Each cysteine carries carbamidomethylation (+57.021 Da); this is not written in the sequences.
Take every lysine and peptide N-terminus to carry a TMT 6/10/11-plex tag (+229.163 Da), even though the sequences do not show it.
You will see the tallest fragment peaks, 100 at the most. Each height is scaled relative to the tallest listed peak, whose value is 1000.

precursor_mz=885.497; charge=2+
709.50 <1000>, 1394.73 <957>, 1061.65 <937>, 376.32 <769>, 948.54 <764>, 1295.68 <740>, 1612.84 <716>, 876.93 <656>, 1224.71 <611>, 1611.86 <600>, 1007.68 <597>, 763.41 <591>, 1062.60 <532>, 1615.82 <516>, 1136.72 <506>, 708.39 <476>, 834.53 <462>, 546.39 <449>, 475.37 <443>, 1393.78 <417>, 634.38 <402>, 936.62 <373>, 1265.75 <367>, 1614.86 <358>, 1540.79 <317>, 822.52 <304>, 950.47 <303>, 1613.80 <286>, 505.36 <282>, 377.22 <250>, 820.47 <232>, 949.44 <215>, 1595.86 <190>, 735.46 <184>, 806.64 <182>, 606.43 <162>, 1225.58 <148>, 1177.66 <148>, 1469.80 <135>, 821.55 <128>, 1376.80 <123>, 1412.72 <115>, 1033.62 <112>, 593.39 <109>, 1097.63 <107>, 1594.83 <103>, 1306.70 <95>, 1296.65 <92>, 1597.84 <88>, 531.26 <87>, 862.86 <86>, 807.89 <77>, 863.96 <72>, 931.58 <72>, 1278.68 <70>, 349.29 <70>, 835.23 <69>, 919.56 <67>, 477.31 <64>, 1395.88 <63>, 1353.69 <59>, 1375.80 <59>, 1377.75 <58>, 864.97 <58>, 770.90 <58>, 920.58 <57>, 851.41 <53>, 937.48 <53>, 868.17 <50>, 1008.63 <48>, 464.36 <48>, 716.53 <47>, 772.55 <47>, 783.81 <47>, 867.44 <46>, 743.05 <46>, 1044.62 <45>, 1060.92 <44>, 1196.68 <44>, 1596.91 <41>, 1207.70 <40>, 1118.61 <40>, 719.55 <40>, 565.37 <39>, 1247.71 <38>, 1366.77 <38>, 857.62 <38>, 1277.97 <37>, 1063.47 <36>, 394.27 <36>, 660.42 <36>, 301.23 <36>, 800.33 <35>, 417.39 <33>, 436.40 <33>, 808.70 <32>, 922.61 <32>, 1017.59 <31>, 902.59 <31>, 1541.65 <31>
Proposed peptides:
1. FQEEANIYAVK (confident)
Modifications: only the fixed ones
Theoretical neutral mass: 1768.9765 Da
Intensity explained: 63%
Backbone bonds with an ion: 10 of 10
From protein: Pre-B-cell leukemia transcription factor 2 (PBX2, P40425)
Location: 309-319
Measured neutral mass: 1768.979 Da
Order not fixed by the main ion series: none
Ions assigned: y1 +K (376.32), y2 +V (475.37), y3 +A (546.39), y4 +Y (709.50), y5 +I (822.52), y6 +N (936.62), y7 +A (1007.68), y8 +E (1136.72), y9 +E (1265.75), y10 +Q (1393.78), b2 +FQ (505.36), b3 +E (634.38), b4 +E (763.41), b5 +A (834.53), b6 +N (948.54), b7 +I (1061.65), b8 +Y (1224.71), b9 +A (1295.68), b10 +V (1394.73), y6-NH3 (919.56), y8-H2O (1118.61), y9-H2O (1247.71), y10-H2O (1375.80), b6-NH3 (931.58), b7-NH3 (1044.62), b8-NH3 (1207.70), b9-NH3 (1278.68), a1 (349.29), a2 (477.31), a3 (606.43), a4 (735.46), a7 (1033.62), a8 (1196.68), a10 (1366.77), b10-H2O or y10-NH3 (1376.80), y6 M+1 (937.48), b6 M+1 (949.44), y7 M+1 (1008.63), b7 M+1 (1062.60), b8 M+1 (1225.58), b9 M+1 (1296.65), b10 M+1 (1395.88)

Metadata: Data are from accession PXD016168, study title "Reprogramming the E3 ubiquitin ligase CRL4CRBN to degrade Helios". The material is from Homo sapiens. Sample details: run type: fraction series; strain: Jurkat; material: cells; health: T-cell acute lymphoblastic leukemia cell line; time: 4 hours; tmt channels: vehicle (DMSO) x3, ALV1 1 µM, ALV2 1 µM; fraction: 8. The proteins were cleaved with trypsin. The instrument was Orbitrap Fusion Lumos, and the fragmentation method was CID. Fragment m/z values are accurate only to about 0.5.